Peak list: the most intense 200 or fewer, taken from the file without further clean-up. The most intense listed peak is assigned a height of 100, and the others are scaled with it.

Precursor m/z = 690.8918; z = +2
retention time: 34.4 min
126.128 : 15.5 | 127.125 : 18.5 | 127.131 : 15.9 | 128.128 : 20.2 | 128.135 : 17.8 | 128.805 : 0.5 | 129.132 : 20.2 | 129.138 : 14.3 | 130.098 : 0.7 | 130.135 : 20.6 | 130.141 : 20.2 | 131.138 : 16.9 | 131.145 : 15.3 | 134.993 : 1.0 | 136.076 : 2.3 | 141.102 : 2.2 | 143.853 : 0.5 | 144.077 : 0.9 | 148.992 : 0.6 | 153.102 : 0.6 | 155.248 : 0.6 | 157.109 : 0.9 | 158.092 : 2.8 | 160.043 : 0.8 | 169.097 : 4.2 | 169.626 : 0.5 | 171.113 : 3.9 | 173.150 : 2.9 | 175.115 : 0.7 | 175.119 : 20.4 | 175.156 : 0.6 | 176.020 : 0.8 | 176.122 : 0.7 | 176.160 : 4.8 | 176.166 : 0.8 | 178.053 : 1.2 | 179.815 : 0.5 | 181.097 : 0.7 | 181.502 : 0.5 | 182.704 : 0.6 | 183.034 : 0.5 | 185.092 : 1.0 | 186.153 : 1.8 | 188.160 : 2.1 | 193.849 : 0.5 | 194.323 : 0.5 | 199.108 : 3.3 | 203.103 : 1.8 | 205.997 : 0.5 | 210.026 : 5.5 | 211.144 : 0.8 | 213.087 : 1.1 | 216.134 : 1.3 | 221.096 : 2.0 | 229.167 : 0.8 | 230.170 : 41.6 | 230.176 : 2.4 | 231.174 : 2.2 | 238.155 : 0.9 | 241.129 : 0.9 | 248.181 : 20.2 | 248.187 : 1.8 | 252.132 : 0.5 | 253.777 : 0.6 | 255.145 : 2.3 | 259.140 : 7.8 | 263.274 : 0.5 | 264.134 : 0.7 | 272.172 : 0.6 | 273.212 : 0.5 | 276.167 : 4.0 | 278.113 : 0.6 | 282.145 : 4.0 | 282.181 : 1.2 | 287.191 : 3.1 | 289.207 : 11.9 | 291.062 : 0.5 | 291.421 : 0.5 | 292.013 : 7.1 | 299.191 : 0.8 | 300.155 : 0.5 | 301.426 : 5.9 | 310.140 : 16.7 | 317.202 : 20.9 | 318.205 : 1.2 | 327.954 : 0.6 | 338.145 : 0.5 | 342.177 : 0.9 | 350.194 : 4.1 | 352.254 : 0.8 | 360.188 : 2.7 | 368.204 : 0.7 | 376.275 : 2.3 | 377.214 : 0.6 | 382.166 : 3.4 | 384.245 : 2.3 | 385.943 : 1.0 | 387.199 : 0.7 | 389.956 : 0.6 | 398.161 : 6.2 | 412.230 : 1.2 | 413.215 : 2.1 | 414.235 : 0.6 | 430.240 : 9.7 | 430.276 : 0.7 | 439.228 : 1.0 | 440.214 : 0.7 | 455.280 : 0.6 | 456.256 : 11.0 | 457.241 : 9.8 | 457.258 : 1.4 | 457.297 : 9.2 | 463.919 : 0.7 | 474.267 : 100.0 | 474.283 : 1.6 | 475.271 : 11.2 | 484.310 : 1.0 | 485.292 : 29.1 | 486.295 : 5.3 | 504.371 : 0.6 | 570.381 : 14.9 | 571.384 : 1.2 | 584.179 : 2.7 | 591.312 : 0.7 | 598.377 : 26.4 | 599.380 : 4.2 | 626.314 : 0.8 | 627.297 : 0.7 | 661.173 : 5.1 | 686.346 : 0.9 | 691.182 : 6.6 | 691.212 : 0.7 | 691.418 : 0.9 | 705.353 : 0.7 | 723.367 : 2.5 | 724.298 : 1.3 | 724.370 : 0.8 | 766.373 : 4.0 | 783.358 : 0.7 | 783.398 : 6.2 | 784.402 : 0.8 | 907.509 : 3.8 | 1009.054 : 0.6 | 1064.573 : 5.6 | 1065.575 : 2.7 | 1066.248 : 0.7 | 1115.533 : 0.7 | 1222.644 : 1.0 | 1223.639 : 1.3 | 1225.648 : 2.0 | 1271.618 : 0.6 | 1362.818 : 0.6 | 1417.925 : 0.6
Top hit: (+229.16)-SPALPPDPTTR (confident, 99%)
Calculated monoisotopic mass: 1379.7612 Da
Mass error: +5.7 ppm
Intensity explained: 79%
Bond coverage: 8 of 10
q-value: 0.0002
Assigned peaks: 126.128 tag reporter, 127.125 tag reporter, 127.131 tag reporter, 128.128 tag reporter, 128.135 tag reporter, 129.132 tag reporter, 129.138 tag reporter, 130.135 tag reporter, 130.141 tag reporter, 131.138 tag reporter, 131.145 tag reporter, 141.102 int. PA-28, 157.109 y1-18, 158.092 y1-17, 169.097 int. PA, 171.113 int. PT-28, 175.119 y1, 176.122 y1 isotope, 181.097 int. PT-18, 185.092 int. PD-28, 199.108 int. PT, 203.103 int. TT, 211.144 int. LP, 213.087 int. PD, 230.170 tag ion, 231.174 tag ion isotope, 259.140 y2-17, 276.167 y2, 282.145 int. PTT-18, 282.181 int. PAL, 289.207 a1, 300.155 int. PTT, 310.140 int. PPD, 317.202 b1, 318.205 b1 isotope, 360.188 y3-17, 377.214 y3, 456.256 y4-18, 457.241 y4-17, 457.258 y4-18 isotope, 457.297 a3, 474.267 y4, 475.271 y4 isotope, 485.292 b3, 486.295 b3 isotope, 570.381 a4, 571.384 a4 isotope, 591.312 int. PALPPD, 598.377 b4, 599.380 b4 isotope, 686.346 y6, 766.373 y7-17, 783.398 y7, 784.402 y7 isotope, 907.509 b7, 1064.573 y10, 1065.575 y10 isotope

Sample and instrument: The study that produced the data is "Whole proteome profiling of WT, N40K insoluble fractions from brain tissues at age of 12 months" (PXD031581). Organism: Mus musculus. Recorded for this sample: run type: fraction series; material: hippocampus; time: 12 months of age; extract: RIPA-insoluble fraction (8 M urea, 2% SDS); tmt mix: wild type and N40K transgenic; fraction: 35. The sample was digested using trypsin. The instrument was Q Exactive HF, and the fragmentation method was HCD.